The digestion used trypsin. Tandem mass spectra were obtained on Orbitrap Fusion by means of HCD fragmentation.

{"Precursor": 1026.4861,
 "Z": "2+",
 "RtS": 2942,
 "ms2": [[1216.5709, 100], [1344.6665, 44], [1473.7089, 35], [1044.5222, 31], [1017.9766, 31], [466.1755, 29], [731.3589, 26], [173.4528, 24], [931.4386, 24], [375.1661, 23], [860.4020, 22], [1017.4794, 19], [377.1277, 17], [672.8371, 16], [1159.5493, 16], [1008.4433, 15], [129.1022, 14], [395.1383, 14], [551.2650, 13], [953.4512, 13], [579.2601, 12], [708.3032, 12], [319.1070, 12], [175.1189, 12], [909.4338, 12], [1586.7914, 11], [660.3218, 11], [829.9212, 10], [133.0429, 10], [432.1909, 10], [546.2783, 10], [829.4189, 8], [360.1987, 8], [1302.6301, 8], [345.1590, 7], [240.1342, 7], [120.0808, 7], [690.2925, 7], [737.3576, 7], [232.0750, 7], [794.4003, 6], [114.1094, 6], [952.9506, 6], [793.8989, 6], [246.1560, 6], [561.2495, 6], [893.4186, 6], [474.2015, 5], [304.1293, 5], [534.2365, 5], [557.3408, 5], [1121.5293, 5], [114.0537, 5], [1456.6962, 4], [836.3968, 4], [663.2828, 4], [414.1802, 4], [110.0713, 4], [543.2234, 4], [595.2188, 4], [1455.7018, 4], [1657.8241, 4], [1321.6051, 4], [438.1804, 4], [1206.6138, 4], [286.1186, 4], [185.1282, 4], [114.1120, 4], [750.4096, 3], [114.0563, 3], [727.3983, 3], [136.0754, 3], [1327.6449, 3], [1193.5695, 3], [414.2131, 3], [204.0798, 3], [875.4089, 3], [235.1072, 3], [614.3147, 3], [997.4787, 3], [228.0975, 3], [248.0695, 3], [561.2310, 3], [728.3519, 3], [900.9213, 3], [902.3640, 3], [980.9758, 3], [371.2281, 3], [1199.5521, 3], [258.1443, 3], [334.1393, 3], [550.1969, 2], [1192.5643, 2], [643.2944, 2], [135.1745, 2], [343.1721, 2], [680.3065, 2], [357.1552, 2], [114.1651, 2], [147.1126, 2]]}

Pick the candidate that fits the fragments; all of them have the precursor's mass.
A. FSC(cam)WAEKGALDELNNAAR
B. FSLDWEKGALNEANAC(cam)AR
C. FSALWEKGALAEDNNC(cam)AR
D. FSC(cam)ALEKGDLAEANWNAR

(D)
Series b and y, matched ions: 8 for A, 6 for B, 5 for C and 32 for D.

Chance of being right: 0.99
Annotation:
120.0808,imm. F
133.0429,imm. C(cam)
175.1189,y1
185.1282,int(AL)
204.0798,int(C(cam)A-CO)
232.0750,int(C(cam)A)
235.1072,b2
240.1342,int(EK-H2O)
246.1560,y2
248.0695,int(SC(cam))
258.1443,int(EK)
319.1070,int(SC(cam)A)
343.1721,y3-NH3
345.1590,int(C(cam)AL)
360.1987,y3
371.2281,int(LEK)
377.1277,b3-H2O
395.1383,b3
432.1909,int(SC(cam)AL)
438.1804,a4
466.1755,b4
474.2015,int(C(cam)ALE)
546.2783,y4
551.2650,a5
561.2495,b5-H2O
579.2601,b5
643.2944,y5-NH3
660.3218,y5
672.8371,y12(2+)
680.3065,a6
690.2925,b6-H2O
708.3032,b6
728.3519,y13-H2O(2+)
731.3589,y6
737.3576,y13(2+)
793.8989,y14(2+)
794.4003,y14(2+) M+1
829.4189,y15(2+)
829.9212,y15(2+) M+1
836.3968,b7
860.4020,y7
875.4089,b8-H2O
893.4186,b8
900.9213,y16-NH3(2+)
909.4338,y16(2+)
931.4386,y8
952.9506,y17(2+)
953.4512,y17(2+) M+1
1008.4433,b9
1017.4794,p-H2O(2+)
1017.9766,p-NH3(2+)
1044.5222,y9
1121.5293,b10
1159.5493,y10
1192.5643,b11
1193.5695,b11 M+1
1199.5521,y11-NH3
1216.5709,y11
1321.6051,b12
1327.6449,y12-NH3
1344.6665,y12
1455.7018,y13-H2O
1456.6962,y13-H2O M+1
1473.7089,y13
1586.7914,y14
1657.8241,y15